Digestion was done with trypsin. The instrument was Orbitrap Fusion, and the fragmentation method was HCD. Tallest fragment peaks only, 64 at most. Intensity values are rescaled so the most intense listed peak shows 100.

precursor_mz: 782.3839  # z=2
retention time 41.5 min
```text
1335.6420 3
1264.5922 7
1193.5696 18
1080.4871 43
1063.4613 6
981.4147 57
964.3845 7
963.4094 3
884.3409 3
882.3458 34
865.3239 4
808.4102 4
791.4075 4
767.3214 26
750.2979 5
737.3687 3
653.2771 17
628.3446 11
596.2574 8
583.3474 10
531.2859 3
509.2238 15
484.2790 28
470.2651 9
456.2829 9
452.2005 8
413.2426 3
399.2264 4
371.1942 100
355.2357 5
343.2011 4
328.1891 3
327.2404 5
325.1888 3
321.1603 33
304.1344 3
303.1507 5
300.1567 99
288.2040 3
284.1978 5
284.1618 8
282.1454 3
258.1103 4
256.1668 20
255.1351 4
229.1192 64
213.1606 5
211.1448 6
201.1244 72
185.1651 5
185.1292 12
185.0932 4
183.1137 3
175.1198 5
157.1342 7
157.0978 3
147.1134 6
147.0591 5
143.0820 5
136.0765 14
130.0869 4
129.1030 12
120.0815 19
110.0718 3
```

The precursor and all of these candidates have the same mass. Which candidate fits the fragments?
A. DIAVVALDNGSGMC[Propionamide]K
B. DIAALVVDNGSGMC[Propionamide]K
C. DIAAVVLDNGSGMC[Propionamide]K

(B)

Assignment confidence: firm
What each peak is: 147.1134 y(1); 321.1603 y(2); 452.2005 y(3); 509.2238 y(4); 596.2574 y(5); 653.2771 y(6); 767.3214 y(7); 882.3458 y(8); 981.4147 y(9); 1080.4871 y(10); 1193.5696 y(11); 1335.6420 y(13); 229.1192 b(2); 300.1567 b(3); 371.1942 b(4); 484.2790 b(5); 583.3474 b(6); 129.1030 y(1)-H2O; 130.0869 y(1)-NH3; 303.1507 y(2)-H2O; 304.1344 y(2)-NH3; 750.2979 y(7)-NH3; 865.3239 y(8)-NH3; 963.4094 y(9)-H2O; 964.3845 y(9)-NH3; 1063.4613 y(10)-NH3; 282.1454 b(3)-H2O; 201.1244 a(2); 343.2011 a(4); 456.2829 a(5); 143.0820 int. AA; 157.1342 int. IA-CO; 185.1292 int. IA; 185.1651 int. LV-CO; 213.1606 int. LV; 256.1668 int. IAA; 284.1978 int. ALV; 355.2357 int. AALV